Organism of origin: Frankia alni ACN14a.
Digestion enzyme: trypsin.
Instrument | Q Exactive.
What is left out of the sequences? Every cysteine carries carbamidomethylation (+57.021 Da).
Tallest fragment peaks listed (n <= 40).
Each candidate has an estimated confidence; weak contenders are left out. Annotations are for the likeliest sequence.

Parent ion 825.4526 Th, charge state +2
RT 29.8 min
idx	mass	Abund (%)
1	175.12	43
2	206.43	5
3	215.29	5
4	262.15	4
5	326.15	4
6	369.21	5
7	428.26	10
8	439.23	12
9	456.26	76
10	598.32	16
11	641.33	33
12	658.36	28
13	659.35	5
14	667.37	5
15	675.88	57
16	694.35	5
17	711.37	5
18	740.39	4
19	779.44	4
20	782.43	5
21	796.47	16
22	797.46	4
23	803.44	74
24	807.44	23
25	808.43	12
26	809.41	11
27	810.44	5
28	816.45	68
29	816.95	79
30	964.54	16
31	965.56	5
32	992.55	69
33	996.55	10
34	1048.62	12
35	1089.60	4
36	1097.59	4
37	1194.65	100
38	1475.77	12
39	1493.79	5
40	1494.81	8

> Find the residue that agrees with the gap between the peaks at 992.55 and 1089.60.
A residue mass of 97.05, that of proline (P), matches the observed gap of 97.05.

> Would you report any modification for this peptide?
No, there is none to report.

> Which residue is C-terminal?
R, that is, arginine.

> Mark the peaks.
1194.65 = y(12), 816.95 = prec-NH3++, 456.26 = b(4), 992.55 = b(10), 816.45 = prec-H2O++, 675.88 = y(13)++, 175.12 = y(1), 641.33 = y(6)-NH3, 658.36 = y(6), 807.44 = b(8)-NH3, 808.43 = y(8)-H2O, 439.23 = b(4)-NH3, 1475.77 = b(15), 809.41 = y(8)-NH3, 996.55 = y(10), 428.26 = a(4), 369.21 = PTGI internal, 694.35 = b(7)-NH3, 667.37 = y(13)-NH3++, 711.37 = b(7), 262.15 = y(2), 1097.59 = y(11), 740.39 = y(14)++, 1089.60 = b(11)

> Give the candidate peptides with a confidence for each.
IGERPTGIPAPPTTSR
Reliability: 99%

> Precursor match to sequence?
The theoretical m/z is 825.4521, which gives an error of +0.6 ppm.

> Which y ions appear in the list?
y1, y2, y6, y10, y11, y12, y13 and y14.

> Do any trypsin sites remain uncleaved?
Count: 0.

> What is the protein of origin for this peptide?
Probable allantoicase (alc, Q0RQQ6), residues 422 to 437.